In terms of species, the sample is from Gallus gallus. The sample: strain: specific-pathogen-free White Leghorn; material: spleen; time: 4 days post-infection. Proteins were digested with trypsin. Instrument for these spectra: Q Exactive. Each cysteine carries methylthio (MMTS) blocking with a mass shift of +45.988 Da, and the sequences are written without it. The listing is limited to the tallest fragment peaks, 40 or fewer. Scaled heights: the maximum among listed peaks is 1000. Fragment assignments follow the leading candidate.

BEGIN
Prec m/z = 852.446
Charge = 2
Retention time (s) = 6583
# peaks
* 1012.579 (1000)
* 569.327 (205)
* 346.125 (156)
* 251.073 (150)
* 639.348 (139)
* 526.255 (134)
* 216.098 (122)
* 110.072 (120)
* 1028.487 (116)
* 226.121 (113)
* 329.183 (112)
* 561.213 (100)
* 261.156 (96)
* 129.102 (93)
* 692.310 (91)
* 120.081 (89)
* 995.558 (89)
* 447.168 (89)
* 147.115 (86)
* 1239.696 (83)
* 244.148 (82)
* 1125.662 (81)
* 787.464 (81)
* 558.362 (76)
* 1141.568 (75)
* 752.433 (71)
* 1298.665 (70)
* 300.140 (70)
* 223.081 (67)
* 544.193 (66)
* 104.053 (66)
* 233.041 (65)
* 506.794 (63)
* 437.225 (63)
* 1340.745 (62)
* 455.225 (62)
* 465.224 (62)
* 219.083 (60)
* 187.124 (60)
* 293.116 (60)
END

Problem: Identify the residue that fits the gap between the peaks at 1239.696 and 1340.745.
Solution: The peaks are 101.049 apart, matching threonine (T) with residue mass 101.048.

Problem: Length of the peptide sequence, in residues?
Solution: Length: 15 residues.

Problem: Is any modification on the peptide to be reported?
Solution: No reportable modification.

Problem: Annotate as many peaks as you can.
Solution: y1 +K (147.115); y2 +N (261.156); y5 +ALL (558.362); y7 +TQ (787.464); y9 +PQ (1012.579); y9^2 (506.794); y10 +I (1125.662); y11 +N (1239.696); y12 +T (1340.745); b6 (692.310); y1-H2O (129.102); y9-NH3 (995.558); b2-H2O (233.041); b3-H2O (346.125); b4-H2O (447.168); b5-H2O (561.213); internal TN (216.098); internal LTN (329.183); internal PQTQ (455.225); internal PQTQAL (639.348)

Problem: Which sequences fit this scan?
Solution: CTLTNIPQTQALLNK
Confidence: secure, 99%

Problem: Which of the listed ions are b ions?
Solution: b6.